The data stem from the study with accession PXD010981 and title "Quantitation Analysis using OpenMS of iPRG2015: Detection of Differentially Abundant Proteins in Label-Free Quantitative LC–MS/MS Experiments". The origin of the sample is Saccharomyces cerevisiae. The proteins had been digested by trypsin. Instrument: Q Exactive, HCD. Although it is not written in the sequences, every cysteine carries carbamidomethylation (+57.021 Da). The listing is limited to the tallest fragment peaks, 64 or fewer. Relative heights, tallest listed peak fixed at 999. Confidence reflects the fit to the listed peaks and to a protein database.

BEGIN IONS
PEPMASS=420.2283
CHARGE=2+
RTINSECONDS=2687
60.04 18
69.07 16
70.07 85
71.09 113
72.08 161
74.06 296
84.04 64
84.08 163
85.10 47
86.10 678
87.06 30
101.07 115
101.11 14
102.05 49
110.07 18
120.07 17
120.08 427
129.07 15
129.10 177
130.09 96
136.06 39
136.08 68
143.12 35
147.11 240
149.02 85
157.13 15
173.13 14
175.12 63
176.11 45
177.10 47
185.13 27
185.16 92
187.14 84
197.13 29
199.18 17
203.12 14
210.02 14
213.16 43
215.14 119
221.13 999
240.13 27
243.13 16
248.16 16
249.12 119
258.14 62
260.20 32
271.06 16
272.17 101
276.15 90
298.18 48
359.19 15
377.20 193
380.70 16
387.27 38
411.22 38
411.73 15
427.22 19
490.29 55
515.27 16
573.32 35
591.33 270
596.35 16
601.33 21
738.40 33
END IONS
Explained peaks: y1 +K at 147.11, y2 +E at 276.15, y3 +T at 377.20, y4 +L at 490.29, y5 +T at 591.33, y6 +F at 738.40, b2 +TF at 249.12, y1-H2O at 129.10, y1-NH3 at 130.09, y2-H2O at 258.14, y3-H2O at 359.19, y5-H2O at 573.32, a1 at 74.06, a2 at 221.13, precursor-H2O²⁺ at 411.22, TL-CO internal at 187.14, TL-H2O internal at 197.13, TL internal at 215.14, Imm-E-H2O at 84.04, Imm-K-NH3 at 84.08, Imm-L/I at 86.10, Imm-K at 101.11, Imm-E at 102.05, Imm-F at 120.08
Best candidate: TFTLTEK (prob. 99%)
PTMs: none | Elemental formula: C38H62N8O13 | Error: -1.9 ppm | Intensity explained: 72% | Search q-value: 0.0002 | Protein match: Chromatin structure-remodeling complex subunit RSC7 (NPL6, P32832) | Measured neutral mass: 838.442 Da | Stretches of unproven order: none